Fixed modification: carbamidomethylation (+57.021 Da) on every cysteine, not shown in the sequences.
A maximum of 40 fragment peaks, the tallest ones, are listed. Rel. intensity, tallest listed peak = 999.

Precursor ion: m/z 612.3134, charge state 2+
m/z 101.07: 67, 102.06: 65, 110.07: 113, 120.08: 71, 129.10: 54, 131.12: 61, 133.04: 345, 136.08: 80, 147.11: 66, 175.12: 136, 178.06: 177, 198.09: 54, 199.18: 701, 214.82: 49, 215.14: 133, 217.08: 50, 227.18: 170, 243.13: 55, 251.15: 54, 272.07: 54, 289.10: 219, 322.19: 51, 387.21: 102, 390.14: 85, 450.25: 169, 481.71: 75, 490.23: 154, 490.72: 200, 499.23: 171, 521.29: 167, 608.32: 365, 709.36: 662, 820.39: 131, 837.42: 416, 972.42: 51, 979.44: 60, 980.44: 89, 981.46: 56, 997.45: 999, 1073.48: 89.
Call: LICQTSAGAFR, 99%
Molecular formula: C52H86N16O16S
Theoretical neutral mass: 1222.6128 Da
Mass error: -0.5 ppm
Matched intensity: 79%
Bonds covered: 8 of 10
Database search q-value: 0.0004
Source protein: Integrator complex subunit 5 (INTS5, A0A8V0X0V3)
Residues: 349-359
Taxon: Gallus gallus
Measured neutral mass: 1222.612 Da
Peak annotations:
175.12: y1
322.19: y2
450.25: y4
521.29: y5
608.32: y6
709.36: y7
837.42: y8
997.45: y9
499.23: y9(2+)
227.18: b2
387.21: b3
820.39: y8-NH3
979.44: y9-H2O
490.23: y9-H2O(2+)
490.72: y9-NH3(2+)
199.18: a2
289.10: CQ internal
390.14: CQT internal
101.07: imm. Q
120.08: imm. F
133.04: imm. C(cam)

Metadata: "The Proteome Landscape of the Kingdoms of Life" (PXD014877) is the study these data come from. Sample conditions: organism: Gallus gallus; fraction: high-pH fraction 7. Proteolysis was carried out with trypsin. MS instrument: Q Exactive | fragmentation: HCD.